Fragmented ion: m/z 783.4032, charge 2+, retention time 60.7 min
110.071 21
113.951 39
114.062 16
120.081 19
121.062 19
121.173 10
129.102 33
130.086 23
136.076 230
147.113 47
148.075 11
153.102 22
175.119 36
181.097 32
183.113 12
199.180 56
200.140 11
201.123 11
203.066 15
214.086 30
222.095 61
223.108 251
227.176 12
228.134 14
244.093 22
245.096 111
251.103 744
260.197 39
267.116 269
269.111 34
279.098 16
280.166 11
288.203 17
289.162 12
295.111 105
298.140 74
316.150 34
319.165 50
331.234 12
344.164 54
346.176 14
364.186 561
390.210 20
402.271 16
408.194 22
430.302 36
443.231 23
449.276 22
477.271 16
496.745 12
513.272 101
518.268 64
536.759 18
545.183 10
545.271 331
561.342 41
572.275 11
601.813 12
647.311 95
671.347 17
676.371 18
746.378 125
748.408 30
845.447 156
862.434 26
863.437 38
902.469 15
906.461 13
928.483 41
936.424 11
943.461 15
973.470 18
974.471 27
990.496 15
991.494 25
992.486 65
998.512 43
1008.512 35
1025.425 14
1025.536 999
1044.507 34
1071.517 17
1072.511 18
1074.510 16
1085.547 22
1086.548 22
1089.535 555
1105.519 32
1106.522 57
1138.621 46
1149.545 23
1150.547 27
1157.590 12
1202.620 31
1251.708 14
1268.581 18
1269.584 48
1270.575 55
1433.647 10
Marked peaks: {"175.119": "y1", "289.162": "y2", "390.210": "y3", "518.268": "y4", "647.311": "y5", "746.378": "y6", "845.447": "y7", "992.486": "y8", "496.745": "y8++", "1089.535": "y9", "545.271": "y9++", "1202.620": "y10", "601.813": "y10++", "251.103": "b2", "364.186": "b3", "477.271": "b4", "928.483": "y8-CH4SO", "974.471": "y8-H2O", "1025.536": "y9-CH4SO", "1071.517": "y9-H2O", "1072.511": "y9-NH3", "513.272": "y9-CH4SO++", "536.759": "y9-NH3++", "1138.621": "y10-CH4SO", "1251.708": "y11-CH4SO", "346.176": "b3-H2O", "223.108": "a2", "449.276": "a4", "199.180": "int(LI-CO)", "227.176": "int(LI)", "245.096": "int(PM(+15.99))", "344.164": "int(PM(+15.99)V)", "443.231": "int(PM(+15.99)VV)", "572.275": "int(PM(+15.99)VVE)", "136.076": "imm(Y)"}
Leading candidate: SYLIPM(+15.99)VVEQTNR (near certain, 99%)
PTMs: oxidation on M6 | Molecular formula: C68H112N18O22S | Precursor mass error: -0.1 ppm | Intensity explained: 71% | Bonds covered: 11 of 12 | Taxon: Dehalobacter restrictus | Neutral mass: 1564.792 Da | Order not shown by the fragments: S1-Y2
Another precursor seems to contribute: MYYDQDADMGLLK, 2+, precursor 781.85. Ions: y1 147.113, y2 260.197, b2 295.111, y4 430.302, y5 561.342, y6 676.371, y8 862.434, y9 990.496, y10 1105.519, y11 1268.581

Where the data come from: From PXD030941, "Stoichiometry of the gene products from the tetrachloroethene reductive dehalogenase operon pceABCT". Sample species: Dehalobacter restrictus. Digestion enzyme: trypsin. Peptides were fragmented with HCD and the spectra were recorded on Orbitrap Exploris 480.